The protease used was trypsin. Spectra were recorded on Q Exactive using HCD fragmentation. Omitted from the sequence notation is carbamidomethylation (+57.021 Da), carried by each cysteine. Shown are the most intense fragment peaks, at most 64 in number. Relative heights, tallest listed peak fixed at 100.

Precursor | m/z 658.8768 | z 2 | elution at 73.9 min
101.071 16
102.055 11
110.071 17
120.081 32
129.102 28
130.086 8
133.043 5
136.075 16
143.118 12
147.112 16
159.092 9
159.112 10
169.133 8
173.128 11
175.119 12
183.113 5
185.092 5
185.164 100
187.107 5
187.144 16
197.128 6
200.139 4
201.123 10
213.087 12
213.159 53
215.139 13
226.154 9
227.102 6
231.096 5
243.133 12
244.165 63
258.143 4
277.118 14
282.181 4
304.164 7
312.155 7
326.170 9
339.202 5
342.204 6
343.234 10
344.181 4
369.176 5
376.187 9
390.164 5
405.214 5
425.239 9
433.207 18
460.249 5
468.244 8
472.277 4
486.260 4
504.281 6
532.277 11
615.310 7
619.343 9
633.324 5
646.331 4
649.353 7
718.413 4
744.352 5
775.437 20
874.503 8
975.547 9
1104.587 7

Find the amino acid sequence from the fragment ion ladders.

From precursor m/z 658.8768 and charge 2+, the neutral mass comes to 1315.739 Da.

y series, read from the C-terminus, starting from water plus a proton (19.018):
y1 147.112: +128.094 = K
y2 244.165: +97.053 = P
y3 343.234: +99.069 = V
y4 472.277: +129.043 = E
y5 619.343: +147.066 = F
y6 718.413: +99.070 = V
y7 775.437: +57.024 = G
y8 874.503: +99.066 = V
y9 975.547: +101.044 = T
y10 1104.587: +129.040 = E
What remains between the final y ion and the whole peptide (MH+)? 212.16 = possibly L/I + V

b ions: N-terminus first, starting mass one proton (1.007):
b2 213.159: +212.152 = possibly L/I + V
b3 342.204: +129.045 = E

Result: (212.152 Da)ETVGVFEVPK, incomplete where a mass is shown.

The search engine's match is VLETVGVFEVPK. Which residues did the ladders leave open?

Gap 212.152 -> VL (212.152)
The peptide's calculated mass is 1315.739 Da.

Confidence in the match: 0.99
Fragment ions: imm E = 102.055, imm F = 120.081, y(1)-H2O = 129.102, y(1)-NH3 = 130.086, y(1) = 147.112, internal-VP-CO = 169.133, internal-TV-CO = 173.128, internal-TV-H2O = 183.113, a(2) = 185.164, internal-VP = 197.128, internal-TV = 201.123, internal-ET-H2O = 213.087, b(2) = 213.159, internal-LE-CO = 215.139, y(2)-H2O = 226.154, internal-ET = 231.096, internal-LE = 243.133, y(2) = 244.165, internal-TVG = 258.143, internal-FE = 277.118, internal-GVF = 304.164, internal-EVP = 326.170, b(3) = 342.204, y(3) = 343.234, internal-LET = 344.181, internal-VFE = 376.187, b(4)-H2O = 425.239, internal-GVFE = 433.207, y(4) = 472.277, y(5) = 619.343, y(6) = 718.413, y(7) = 775.437, y(8) = 874.503, y(9) = 975.547, y(10) = 1104.587